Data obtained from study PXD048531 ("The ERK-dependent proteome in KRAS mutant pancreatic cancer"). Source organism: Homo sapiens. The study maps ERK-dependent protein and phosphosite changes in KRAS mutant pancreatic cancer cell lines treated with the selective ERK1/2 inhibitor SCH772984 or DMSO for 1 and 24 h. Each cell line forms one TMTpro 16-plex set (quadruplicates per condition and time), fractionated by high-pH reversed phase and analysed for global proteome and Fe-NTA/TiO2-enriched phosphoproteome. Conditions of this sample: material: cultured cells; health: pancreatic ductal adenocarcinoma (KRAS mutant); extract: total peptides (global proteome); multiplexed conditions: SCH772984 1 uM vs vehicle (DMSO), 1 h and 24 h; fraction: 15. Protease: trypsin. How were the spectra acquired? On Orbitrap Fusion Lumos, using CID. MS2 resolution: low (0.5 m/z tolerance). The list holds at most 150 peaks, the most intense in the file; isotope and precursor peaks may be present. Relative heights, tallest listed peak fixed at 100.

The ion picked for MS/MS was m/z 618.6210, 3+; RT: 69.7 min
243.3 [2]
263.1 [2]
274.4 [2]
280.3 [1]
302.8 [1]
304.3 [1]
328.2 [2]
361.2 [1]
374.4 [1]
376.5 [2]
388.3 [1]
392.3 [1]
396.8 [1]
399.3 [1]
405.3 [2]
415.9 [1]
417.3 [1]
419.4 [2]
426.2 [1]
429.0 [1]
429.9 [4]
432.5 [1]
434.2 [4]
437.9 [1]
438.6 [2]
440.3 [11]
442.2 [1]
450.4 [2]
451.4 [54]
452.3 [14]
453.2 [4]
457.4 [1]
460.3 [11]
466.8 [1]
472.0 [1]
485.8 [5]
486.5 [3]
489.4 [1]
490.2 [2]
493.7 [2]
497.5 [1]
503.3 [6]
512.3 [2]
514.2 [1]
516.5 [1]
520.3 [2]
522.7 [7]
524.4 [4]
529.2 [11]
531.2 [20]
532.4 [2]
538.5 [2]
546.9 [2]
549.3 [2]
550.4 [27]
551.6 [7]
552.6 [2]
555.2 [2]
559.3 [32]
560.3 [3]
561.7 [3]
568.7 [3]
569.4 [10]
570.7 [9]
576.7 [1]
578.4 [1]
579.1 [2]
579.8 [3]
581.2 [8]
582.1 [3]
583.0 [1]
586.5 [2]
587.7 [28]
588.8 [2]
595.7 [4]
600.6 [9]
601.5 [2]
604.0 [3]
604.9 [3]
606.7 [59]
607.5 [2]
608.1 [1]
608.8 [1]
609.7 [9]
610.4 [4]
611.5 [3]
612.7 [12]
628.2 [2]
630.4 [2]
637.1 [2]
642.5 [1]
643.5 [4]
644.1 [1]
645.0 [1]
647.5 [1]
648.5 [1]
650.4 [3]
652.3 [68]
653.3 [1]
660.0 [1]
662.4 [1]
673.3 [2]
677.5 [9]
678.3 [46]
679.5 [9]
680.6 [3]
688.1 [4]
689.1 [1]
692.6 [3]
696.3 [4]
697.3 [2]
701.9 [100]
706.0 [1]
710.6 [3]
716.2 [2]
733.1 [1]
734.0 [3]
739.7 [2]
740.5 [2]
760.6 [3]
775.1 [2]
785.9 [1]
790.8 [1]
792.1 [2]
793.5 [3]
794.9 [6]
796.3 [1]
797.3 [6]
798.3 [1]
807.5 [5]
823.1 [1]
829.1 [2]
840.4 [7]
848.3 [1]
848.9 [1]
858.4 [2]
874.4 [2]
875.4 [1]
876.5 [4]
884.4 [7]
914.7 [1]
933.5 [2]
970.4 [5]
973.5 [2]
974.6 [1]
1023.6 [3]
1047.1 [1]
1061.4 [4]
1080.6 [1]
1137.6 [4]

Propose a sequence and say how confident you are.
(+304.21)-NIDC(+57.02)YSTDFC(+57.02)VR, probability 0.99

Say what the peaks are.
434.2: y3; 524.4: y8++; 529.2: b6++; 570.7: b7-H2O++; 581.2: y4; 582.1: y4 M+1; 612.7: p-H2O+++; 678.3: y5-H2O; 679.5: y5-H2O M+1; 696.3: y5; 697.3: y5 M+1; 701.9: b9-H2O++; 797.3: y6; 798.3: y6 M+1; 807.5: b4; 884.4: y7; 970.4: b5

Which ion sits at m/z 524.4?
At m/z 524.4 the ion is y8++, which denotes the last 8 residues (YSTDFCVR), charge 2+.